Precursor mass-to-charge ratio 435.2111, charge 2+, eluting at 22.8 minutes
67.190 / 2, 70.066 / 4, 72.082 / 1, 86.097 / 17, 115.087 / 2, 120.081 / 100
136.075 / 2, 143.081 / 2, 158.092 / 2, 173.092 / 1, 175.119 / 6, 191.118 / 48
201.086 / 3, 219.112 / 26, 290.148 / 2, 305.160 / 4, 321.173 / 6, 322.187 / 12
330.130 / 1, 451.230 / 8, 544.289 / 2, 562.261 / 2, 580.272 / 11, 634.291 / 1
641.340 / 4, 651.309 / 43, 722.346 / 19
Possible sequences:
* FAAEEFR, probability 0.99
Mods: none
Chemical formula: C40H56N10O12
Theoretical neutral mass: 868.4079 Da
Share of listed intensity explained: 88%
Bond coverage: 6 of 6
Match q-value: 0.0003
Precursor neutral mass: 868.408 Da
Order not shown by the fragments: none
Fragment annotation: 120.08: immonium F; 191.12: a2+; 651.31: y5+; 219.11: b2+; 722.35: y6+; 322.19: y2+; 580.27: y4+; 451.23: y3+; 175.12: y1+; 305.16: y2-NH3+; 201.09: int(AE); 290.15: b3+; 143.08: int(AA); 562.26: y4-H2O+; 158.09: y1-NH3+; 115.09: int(AA-CO); 330.13: int(AEE); 173.09: int(AE-CO)

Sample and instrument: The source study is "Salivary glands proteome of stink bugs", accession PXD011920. Recorded for this sample: material: salivary glands (mature females); extract: soluble protein, trypsin digest. Enzyme: trypsin. Instrument | Q Exactive Plus.